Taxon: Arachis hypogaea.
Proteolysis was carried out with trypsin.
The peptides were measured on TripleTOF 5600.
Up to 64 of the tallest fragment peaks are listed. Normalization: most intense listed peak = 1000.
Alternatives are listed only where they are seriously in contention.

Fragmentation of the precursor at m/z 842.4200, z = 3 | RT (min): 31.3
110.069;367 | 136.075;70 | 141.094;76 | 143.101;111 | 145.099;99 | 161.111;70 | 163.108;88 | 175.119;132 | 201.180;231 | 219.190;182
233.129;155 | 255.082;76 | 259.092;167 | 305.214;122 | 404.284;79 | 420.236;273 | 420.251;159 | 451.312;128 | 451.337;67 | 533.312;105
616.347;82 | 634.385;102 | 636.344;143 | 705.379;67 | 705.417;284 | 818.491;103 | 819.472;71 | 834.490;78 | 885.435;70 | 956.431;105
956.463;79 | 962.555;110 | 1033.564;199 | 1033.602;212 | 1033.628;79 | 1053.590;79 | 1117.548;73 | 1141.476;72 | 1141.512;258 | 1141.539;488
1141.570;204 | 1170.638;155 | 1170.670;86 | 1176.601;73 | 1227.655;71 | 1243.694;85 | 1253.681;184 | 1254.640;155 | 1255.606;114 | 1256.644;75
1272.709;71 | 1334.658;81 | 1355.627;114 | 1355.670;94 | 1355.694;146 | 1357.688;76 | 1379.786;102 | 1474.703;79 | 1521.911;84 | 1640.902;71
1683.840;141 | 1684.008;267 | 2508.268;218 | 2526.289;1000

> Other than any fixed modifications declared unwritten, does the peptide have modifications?
Yes, as follows: an iTRAQ 8-plex tag on the N-terminus and carbamidomethylation on C16.

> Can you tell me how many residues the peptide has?
The peptide has 20 residues.

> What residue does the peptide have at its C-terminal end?
R = arginine.

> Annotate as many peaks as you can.
y1 +R: 175.119
y7: 956.431
y9 +GQ: 1141.512
y11 +TI: 1355.670
b1 +[iTRAQ8plex]-D: 420.236
b4 +LTA: 705.417
b5 +L: 818.491
b7 +SG: 962.555
b8 +A: 1033.602
b9 +H: 1170.638
b10 2+ +T: 636.344
b14: 1640.902
y12-H2O: 1474.703
b10-H2O: 1253.681
b16-NH3 2+: 956.463
Imm-H: 110.069
cleaved tag: 305.214

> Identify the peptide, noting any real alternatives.
[iTRAQ8plex]-DLTALSGAHTIGQAQC[Carbamidomethyl]QFFR, 99%

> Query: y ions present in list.
y1, y7, y9 and y11.

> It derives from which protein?
Peroxidase (Ahy_A08g039956, A0A445BYE3), residues 190 to 209; the same sequence is also encoded elsewhere (other genes: 1).

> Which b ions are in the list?
b1, b4, b5, b7, b8, b9, b10 and b14.

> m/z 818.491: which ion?
That's b5 at m/z 818.491, in other words the first 5 residues (DLTAL), charge 1+.